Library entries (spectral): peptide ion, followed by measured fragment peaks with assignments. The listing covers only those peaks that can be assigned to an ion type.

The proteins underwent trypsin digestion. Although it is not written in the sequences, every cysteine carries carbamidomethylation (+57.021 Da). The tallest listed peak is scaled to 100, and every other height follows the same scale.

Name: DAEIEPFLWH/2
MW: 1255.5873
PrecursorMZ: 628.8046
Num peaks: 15
159.08 48 a2
187.07 73 b2
316.12 83 b3
324.15 26 y2-H2O
342.15 52 y2
358.21 60 internal PFL
429.20 26 b4
455.24 33 y3
544.29 26 internal PFLW
558.25 17 b5
602.32 17 y4
699.37 100 y5
810.40 65 y6-H2O
828.43 35 y6
941.48 22 y7
Confidence: very strong, 99%

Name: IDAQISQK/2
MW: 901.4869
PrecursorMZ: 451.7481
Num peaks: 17
86.10 45 Imm-L/I
101.07 11 Imm-Q
201.12 34 a2
229.11 77 b2
300.16 22 b3
362.20 55 y3
395.22 22 y7++
428.20 34 b4
442.74 22 precursor-H2O++
443.24 22 precursor-NH3++
475.30 22 y4
586.32 22 y5-NH3
674.39 89 y6
771.41 34 y7-H2O
772.37 22 y7-NH3
772.43 22 y7-H2O M+1
789.40 100 y7
Confidence: strong, 95%

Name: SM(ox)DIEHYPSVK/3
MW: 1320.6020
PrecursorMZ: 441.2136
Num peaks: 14
110.08 61 Imm-H
129.11 60 y1-H2O
130.09 50 y1-NH3
147.12 50 y1
217.07 45 b2-H2O
235.08 43 b2
333.22 53 y3
348.17 30 internal YPS
350.11 30 b3
365.71 33 y6++
430.28 100 y4
495.22 40 b8++
593.35 33 y5
730.40 43 y6
Confidence: very strong, 99%